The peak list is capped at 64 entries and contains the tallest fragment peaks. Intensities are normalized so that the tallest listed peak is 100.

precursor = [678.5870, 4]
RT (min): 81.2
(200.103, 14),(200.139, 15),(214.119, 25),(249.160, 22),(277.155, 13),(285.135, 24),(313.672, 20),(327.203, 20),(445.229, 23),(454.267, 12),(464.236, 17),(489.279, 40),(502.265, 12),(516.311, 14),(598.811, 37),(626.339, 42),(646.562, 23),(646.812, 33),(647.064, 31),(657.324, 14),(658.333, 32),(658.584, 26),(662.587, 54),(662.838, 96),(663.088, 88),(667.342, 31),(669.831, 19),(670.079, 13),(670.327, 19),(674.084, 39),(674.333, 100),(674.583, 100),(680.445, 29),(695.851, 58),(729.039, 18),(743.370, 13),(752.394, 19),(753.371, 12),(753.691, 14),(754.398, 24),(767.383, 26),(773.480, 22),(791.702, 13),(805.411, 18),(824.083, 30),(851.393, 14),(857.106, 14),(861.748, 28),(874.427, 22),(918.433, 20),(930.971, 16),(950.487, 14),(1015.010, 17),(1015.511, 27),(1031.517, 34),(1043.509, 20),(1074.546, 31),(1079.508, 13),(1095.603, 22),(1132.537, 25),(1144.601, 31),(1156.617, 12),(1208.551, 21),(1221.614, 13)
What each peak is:
313.672  y5++
445.229  y12+++
454.267  b4+
464.236  y13+++
489.279  y4+
598.811  y11++
626.339  y5+
646.562  y23++++
646.812  y23++++ 13C
647.064  y23++++ 13C2
658.333  y12-H2O++
662.587  prec-CH4SO++++
662.838  prec-CH4SO++++ 13C
663.088  prec-CH4SO++++ 13C2
667.342  y12++
674.084  prec-H2O++++
674.333  prec-NH3++++
674.583  prec-NH3++++ 13C
695.851  y13++
752.394  y14++
754.398  y6+
791.702  y21+++
851.393  b7+
861.748  y23+++
874.427  y16++
930.971  y17++
1015.511  b9-CH4SO+
1043.509  b19++
1079.508  b9+
1208.551  b10+
Interpretation: KPIDYSM[Oxidation]LDEIGHGINSAQHSQVR
Certainty: 0.99
Modifications: oxidation on M7 | Theoretical neutral mass: 2710.3133 Da | Mass error: +2.1 ppm

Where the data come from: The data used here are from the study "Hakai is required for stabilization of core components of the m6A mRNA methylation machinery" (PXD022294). Taxonomy: Drosophila melanogaster. Conditions of this sample: strain: S2R+; material: cells; silac mix: Hakai knockdown (heavy) vs lacZ control knockdown (light), forward. Enzyme used for proteolysis: trypsin. Mass spectrometer Q Exactive Plus, fragmentation HCD.